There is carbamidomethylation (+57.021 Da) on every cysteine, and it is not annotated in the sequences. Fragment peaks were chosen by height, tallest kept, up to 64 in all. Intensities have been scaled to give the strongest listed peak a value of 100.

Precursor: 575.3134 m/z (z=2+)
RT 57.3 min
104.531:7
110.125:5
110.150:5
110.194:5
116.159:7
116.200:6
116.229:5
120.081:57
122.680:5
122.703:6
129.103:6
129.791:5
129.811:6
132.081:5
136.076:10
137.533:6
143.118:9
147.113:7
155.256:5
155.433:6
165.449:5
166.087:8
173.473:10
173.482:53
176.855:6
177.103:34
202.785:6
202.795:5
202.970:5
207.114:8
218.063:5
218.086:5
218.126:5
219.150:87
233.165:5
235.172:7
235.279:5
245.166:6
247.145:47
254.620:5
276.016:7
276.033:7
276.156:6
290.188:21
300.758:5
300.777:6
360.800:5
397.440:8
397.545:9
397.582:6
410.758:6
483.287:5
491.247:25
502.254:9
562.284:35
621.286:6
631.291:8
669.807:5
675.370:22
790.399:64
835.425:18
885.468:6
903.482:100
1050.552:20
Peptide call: VFLDLASQEK
Reliability: secure
Could also be: none
Modifications: none; Elemental formula: C52H84N12O17; Calculated monoisotopic mass: 1148.6077 Da; Precursor error: +3.9 ppm; Cleavages seen: 8 of 9; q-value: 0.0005; Taxon: Nitratidesulfovibrio vulgaris; Stretches of unproven order: S7-Q8
Assignments: imm(F) at 120.08 | y1-H2O at 129.10 | y1 at 147.11 | a2 at 219.15 | b2 at 247.15 | y2 at 276.16 | y4 at 491.25 | y5 at 562.28 | y6 at 675.37 | y7 at 790.40 | y8-H2O at 885.47 | y8 at 903.48 | y9 at 1050.55

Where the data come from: Source species: Nitratidesulfovibrio vulgaris str. Hildenborough. The study examines how the sulfonamide antibiotic sulfamethoxazole (SMX) affects the physiology and proteome of the sulfate-reducing bacterium Nitratidesulfovibrio vulgaris Hildenborough, which transforms SMX anaerobically. Triplicate cultures grown on hydrogen plus acetate with sulfate, with or without 100 µM SMX, and SMX cultures grown with lactate and sulfate were harvested in stationary phase for label-free shotgun proteomics. Recorded for this sample: strain: Hildenborough DSM 644; material: whole cell pellet; treatment: no sulfamethoxazole; dose: 0 µM; medium: hydrogen, acetate, sulfate; time: day 31, late stationary phase; extract: tryptic digest of crude extract. Digested with trypsin. Spectra were acquired by HCD fragmentation; the instrument was Orbitrap Fusion.